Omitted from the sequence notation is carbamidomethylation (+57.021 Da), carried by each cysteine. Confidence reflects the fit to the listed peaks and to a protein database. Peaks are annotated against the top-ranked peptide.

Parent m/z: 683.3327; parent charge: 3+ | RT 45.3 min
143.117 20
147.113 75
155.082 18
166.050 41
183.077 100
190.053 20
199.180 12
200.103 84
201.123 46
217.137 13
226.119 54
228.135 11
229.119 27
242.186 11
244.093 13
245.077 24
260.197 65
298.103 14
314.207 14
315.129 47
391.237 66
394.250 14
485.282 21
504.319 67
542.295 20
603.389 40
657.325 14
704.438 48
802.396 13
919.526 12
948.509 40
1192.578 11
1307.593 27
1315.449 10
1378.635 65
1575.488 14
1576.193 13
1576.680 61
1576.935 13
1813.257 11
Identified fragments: 147.113 is y1, 260.197 is y2, 391.237 is y3, 504.319 is y4, 603.389 is y5, 704.438 is y6, 948.509 is y8, 1192.578 is y10, 1307.593 is y11, 1378.635 is y12, 200.103 is b2, 315.129 is b3, 242.186 is y2-H2O, 183.077 is b2-NH3, 298.103 is b3-NH3, 201.123 is TV internal, 228.135 is LN internal, 229.119 is DL internal, 244.093 is QD internal, 245.077 is DE internal, 314.207 is TVL internal
Top candidate: AQDLNKADDEDETVLMIK [0.99]
Formula: C85H142N22O34S
Calculated monoisotopic mass: 2046.9780 Da
Error: -0.8 ppm
Bond coverage: 12 of 17
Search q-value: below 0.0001

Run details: Species sampled: Schistosoma mansoni. The sample: material: esophageal fragment; time: adult, 45 days after mouse infection. Protein cleavage by trypsin.